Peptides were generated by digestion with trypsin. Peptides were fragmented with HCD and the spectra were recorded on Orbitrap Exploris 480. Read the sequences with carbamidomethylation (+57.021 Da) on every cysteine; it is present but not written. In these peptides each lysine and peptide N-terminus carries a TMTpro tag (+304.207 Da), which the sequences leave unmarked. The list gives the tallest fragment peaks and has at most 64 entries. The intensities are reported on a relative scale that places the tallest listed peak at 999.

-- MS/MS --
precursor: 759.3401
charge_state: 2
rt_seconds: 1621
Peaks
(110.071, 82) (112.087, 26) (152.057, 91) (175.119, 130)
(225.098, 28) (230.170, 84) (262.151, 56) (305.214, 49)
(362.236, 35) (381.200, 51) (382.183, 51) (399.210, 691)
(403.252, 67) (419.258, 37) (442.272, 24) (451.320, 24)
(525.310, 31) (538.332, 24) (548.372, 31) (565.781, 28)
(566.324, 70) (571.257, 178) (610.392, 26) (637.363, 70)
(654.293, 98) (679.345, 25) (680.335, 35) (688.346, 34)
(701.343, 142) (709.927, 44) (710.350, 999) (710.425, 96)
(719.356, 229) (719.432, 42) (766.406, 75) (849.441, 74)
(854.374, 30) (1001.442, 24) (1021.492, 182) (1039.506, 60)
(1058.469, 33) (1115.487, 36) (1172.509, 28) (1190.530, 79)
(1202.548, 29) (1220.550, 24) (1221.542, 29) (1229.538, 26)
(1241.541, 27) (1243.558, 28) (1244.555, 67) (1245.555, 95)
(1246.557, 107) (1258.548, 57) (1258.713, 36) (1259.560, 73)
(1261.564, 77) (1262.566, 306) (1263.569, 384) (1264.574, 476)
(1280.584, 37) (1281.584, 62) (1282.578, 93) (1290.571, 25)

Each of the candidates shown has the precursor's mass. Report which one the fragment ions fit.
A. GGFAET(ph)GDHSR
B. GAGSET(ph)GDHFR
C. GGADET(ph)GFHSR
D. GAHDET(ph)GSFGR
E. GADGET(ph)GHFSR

A, sequence GGFAET(ph)GDHSR.

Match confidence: 99%
Fragment assignments: [(110.071, "immonium H"), (112.087, "immonium R-NH3"), (175.119, "y1"), (225.098, "int(HS)"), (262.151, "y2"), (305.214, "cleaved tag"), (362.236, "b1"), (381.200, "y3-H2O"), (382.183, "y3-NH3"), (399.210, "y3"), (419.258, "b2"), (538.332, "a3"), (566.324, "b3"), (571.257, "y5"), (637.363, "b4"), (654.293, "y6-H3PO4"), (710.350, "precursor-H3PO4^2+"), (766.406, "b5"), (849.441, "b6-H3PO4"), (854.374, "y8-H3PO4"), (1001.442, "y9-H3PO4"), (1021.492, "b8-H3PO4"), (1058.469, "y10-H3PO4")]